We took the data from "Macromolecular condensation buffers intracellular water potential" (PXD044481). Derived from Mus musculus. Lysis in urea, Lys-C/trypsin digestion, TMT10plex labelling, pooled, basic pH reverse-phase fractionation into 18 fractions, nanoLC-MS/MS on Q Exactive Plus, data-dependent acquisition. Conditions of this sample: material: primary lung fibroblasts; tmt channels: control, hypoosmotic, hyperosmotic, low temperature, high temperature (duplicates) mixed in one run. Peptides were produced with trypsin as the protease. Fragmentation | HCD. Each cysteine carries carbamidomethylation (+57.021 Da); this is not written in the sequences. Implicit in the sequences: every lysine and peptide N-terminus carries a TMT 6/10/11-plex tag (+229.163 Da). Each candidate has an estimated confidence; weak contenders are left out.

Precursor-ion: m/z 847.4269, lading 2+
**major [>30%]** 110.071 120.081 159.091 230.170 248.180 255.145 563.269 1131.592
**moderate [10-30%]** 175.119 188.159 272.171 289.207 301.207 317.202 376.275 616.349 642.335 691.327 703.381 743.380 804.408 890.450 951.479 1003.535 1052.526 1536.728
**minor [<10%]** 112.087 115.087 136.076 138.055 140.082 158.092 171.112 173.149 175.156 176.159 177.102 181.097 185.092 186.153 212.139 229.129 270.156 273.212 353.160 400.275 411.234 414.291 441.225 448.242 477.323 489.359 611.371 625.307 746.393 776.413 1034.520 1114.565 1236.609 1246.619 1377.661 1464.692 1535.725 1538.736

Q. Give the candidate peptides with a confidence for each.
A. SMDQLFTPSWPR
Posterior probability: 0.90

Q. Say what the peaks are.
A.
m/z 230.170: cleaved tag
m/z 563.269: b(3)+
m/z 120.081: imm F
m/z 255.145: y(2)-NH3+
m/z 159.091: imm W
m/z 1131.592: y(9)+
m/z 691.327: b(4)+
m/z 804.408: b(5)+
m/z 272.171: y(2)+
m/z 175.119: y(1)+
m/z 317.202: b(1)+
m/z 951.479: b(6)+
m/z 642.335: y(5)+
m/z 1052.526: b(7)+
m/z 743.380: y(6)+
m/z 890.450: y(7)+
m/z 289.207: a(1)+
m/z 1003.535: y(8)+
m/z 158.092: y(1)-NH3+
m/z 448.242: b(2)+
m/z 625.307: y(5)-NH3+
m/z 776.413: a(5)+
m/z 1246.619: y(10)+
m/z 112.087: imm R-NH3
m/z 185.092: internal PS
m/z 1377.661: y(11)+
m/z 441.225: y(3)-NH3+
m/z 1114.565: y(9)-NH3+
m/z 1034.520: b(7)-H2O+
m/z 1236.609: b(9)+